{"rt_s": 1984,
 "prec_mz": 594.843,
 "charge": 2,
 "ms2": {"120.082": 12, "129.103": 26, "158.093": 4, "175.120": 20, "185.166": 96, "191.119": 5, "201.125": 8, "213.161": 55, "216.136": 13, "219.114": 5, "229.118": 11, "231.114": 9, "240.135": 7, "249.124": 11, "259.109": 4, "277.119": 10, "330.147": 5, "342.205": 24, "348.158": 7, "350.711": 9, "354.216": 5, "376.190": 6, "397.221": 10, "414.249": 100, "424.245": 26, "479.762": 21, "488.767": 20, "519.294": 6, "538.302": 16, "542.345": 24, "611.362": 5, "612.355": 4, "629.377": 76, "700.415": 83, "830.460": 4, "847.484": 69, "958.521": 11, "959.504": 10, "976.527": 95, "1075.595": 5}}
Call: IVEFASKPAAR
Confidence: confident
PTMs: none
Calculated monoisotopic mass: 1187.6663 Da
Share of listed intensity explained: 95%
From protein: Splicing factor, proline- and glutamine-rich (SFPQ, P23246)
Precursor neutral mass: 1187.671 Da
Order taken from the database: P8-A10
Marked peaks: 414.249 = y4+, 185.166 = a2+, 976.527 = y9+, 700.415 = y7+, 629.377 = y6+, 847.484 = y8+, 213.161 = b2+, 424.245 = y8++, 342.205 = b3+, 542.345 = y5+, 479.762 = y9-H2O++, 175.120 = y1+, 488.767 = y9++, 538.302 = y10++, 216.136 = SK internal, 120.082 = immonium F, 229.118 = VE internal, 249.124 = EF-CO internal, 958.521 = y9-H2O+, 397.221 = y4-NH3+, 277.119 = EF internal, 959.504 = y9-NH3+, 350.711 = y7++, 201.125 = VE-CO internal, 348.158 = EFA internal, 240.135 = PAA internal, 376.190 = VEF internal, 330.147 = EFA-H2O internal, 1075.595 = y10+, 611.362 = y6-H2O+, 219.114 = FA internal, 191.119 = FA-CO internal, 259.109 = EF-H2O internal, 158.093 = y1-NH3+, 830.460 = y8-NH3+, 612.355 = y6-NH3+

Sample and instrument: Species of origin: Homo sapiens. Ion dissociation was performed by HCD.